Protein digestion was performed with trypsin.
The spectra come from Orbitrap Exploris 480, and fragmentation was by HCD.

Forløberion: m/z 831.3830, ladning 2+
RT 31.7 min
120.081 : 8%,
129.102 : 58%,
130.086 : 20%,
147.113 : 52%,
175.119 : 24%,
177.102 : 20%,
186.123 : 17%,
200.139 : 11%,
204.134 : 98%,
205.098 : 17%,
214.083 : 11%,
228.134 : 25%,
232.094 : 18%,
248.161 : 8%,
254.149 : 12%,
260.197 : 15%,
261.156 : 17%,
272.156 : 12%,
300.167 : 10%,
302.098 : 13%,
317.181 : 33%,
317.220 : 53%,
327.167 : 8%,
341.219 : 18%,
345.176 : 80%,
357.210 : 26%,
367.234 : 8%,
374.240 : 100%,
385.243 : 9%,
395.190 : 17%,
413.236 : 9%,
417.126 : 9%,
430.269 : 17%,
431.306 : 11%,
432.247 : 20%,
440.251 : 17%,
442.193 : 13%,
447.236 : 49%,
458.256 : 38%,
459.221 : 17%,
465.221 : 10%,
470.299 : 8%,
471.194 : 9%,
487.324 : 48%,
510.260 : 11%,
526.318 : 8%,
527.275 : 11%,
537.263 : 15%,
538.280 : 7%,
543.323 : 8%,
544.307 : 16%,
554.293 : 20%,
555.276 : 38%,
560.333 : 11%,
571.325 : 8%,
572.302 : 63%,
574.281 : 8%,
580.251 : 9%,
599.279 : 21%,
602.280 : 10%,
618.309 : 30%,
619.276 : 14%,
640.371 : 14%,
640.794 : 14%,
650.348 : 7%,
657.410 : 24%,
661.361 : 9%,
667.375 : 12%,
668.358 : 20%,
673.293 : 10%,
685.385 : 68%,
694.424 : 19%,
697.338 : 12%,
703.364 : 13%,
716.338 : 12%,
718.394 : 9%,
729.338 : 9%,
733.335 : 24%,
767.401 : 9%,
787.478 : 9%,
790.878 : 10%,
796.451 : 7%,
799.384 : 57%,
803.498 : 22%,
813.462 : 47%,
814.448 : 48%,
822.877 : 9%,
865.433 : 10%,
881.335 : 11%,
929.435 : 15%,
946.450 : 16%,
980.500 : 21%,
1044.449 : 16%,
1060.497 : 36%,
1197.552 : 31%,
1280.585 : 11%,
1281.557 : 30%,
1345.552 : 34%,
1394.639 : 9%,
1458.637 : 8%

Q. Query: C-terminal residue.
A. That is lysine (K).

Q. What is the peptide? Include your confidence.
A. GFLM(ox)HNNVDGEDIGK [almost certain]

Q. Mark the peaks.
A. 147.113 [y1] | 204.134 [y2] | 317.220 [y3] | 432.247 [y4] | 618.309 [y6] | 733.335 [y7] | 946.450 [y9] | 1060.497 [y10] | 1197.552 [y11] | 599.279 [y11 2+] | 729.338 [y13 2+] | 205.098 [b2] | 465.221 [b4] | 602.280 [b5] | 929.435 [b8] | 1044.449 [b9] | 1345.552 [b12] | 1458.637 [b13] | 129.102 [y1-H2O] | 130.086 [y1-NH3] | 186.123 [y2-H2O] | 1280.585 [y12-CH4SO] | 697.338 [y13-CH4SO 2+] | 300.167 [b3-H2O] | 538.280 [b5-CH4SO] | 865.433 [b8-CH4SO] | 1281.557 [b12-CH4SO] | 1394.639 [b13-CH4SO] | 177.102 [a2] | 574.281 [a5] | 799.384 [precursor-CH4SO 2+] | 822.877 [precursor-NH3 2+] | 302.098 [int DGE] | 417.126 [int DGED] | 120.081 [immonium F]